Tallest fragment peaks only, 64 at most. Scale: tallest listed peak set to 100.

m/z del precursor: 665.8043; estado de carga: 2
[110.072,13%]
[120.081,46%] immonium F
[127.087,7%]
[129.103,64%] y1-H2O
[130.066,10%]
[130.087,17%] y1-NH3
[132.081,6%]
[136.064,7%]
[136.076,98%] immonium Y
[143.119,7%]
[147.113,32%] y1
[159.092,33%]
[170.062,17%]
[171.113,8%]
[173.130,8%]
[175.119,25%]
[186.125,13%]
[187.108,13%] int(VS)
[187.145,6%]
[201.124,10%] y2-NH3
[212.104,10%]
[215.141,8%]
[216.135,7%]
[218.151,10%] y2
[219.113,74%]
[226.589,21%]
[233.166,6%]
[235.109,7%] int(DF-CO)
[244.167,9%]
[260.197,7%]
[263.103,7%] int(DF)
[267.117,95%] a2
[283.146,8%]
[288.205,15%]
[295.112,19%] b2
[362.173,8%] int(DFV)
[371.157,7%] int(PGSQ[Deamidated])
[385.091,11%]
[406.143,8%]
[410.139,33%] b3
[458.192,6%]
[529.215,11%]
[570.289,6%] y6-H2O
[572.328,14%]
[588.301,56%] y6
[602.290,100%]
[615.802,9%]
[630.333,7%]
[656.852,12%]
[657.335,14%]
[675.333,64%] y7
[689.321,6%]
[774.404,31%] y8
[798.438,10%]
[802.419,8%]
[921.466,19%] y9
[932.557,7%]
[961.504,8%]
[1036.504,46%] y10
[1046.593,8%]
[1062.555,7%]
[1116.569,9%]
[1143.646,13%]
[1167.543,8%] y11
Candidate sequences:
  YMDFVSPGSQ[Deamidated]AK: probable, 95%
Modifications: deamidation on Q10 | Theoretical neutral mass: 1329.5911 Da | Mass error: +2.2 ppm | Cleavages seen: 8 of 11 | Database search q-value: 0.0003 | Order not fixed by the main ion series: P7-Q10

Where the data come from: Organism: Arabidopsis thaliana. Conditions of this sample: strain: Col-0; genotype: wild type; treatment: 15N metabolic labelling. Cleavage enzyme: trypsin. The mass spectrometer used was Orbitrap Exploris 240, with HCD as the fragmentation method.